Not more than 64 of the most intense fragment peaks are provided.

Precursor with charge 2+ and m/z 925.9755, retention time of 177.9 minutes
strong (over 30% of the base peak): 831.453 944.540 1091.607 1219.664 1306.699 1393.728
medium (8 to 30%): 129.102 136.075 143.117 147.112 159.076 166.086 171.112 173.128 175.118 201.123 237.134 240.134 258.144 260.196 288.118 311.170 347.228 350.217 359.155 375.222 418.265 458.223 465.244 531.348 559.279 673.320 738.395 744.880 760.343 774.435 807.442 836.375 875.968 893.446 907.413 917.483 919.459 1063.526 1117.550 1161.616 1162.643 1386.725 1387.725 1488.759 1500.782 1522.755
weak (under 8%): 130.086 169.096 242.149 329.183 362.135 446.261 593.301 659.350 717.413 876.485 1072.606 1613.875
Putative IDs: no confident match
Observed mass: 1849.936 Da

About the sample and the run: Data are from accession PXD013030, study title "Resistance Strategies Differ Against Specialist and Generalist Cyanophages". The sample: organism: Synechococcus; treatment: cyanophage infection. Protease for the digest: trypsin. Precursors were fragmented using HCD; instrument: Q Exactive.